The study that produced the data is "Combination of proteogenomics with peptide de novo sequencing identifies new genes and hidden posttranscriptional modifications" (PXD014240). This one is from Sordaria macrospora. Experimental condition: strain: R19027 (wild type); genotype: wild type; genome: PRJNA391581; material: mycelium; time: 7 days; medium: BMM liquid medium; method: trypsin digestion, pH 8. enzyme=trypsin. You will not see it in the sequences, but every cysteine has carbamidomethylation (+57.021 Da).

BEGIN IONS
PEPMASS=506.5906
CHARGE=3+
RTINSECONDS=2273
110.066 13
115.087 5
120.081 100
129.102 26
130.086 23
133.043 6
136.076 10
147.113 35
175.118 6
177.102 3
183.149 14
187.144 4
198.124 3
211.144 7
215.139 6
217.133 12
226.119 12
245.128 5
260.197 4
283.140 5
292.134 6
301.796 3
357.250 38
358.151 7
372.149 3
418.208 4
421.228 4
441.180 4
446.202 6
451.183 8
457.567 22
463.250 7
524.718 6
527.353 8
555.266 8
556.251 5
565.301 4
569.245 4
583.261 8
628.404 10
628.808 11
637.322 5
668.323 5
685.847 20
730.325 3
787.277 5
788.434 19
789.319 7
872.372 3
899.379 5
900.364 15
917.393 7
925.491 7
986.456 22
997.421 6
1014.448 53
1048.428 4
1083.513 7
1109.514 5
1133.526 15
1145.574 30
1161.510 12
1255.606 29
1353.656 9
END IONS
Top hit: FPQGYHCTGLPIK
Chance of being right: 0.99
Cleavages seen: 11 of 12
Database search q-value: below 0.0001
Protein: leucine--tRNA ligase (SMACR_08166, A0A8S8ZKG9)
Organism: Sordaria macrospora
Measured neutral mass: 1516.750 Da
Peptide ends: one end was not made by the enzyme
Residues the ladder does not order: G4-Y5
Ions assigned: 120.081 immonium F; 357.250 y3; 147.113 y1; 1145.574 y10; 129.102 y1-H2O; 130.086 y1-NH3; 457.567 y12(3+); 685.847 y12(2+); 788.434 y7; 1133.526 a10; 183.149 LP-CO internal; 226.119 PQ internal; 1161.510 b10; 217.133 a2; 628.808 y11-NH3(2+); 628.404 y6; 136.076 immonium Y; 583.261 PQGYH internal; 527.353 y5; 463.250 y8(2+); 211.144 LP internal; 925.491 y8; 358.151 GYH internal; 524.718 b9(2+); 446.202 PQGY internal; 133.043 immonium C(cam); 637.322 y11(2+); 283.140 PQG internal; 245.128 b2; 260.197 y2; 1048.428 b9; 730.325 b6; 198.124 PQ-CO internal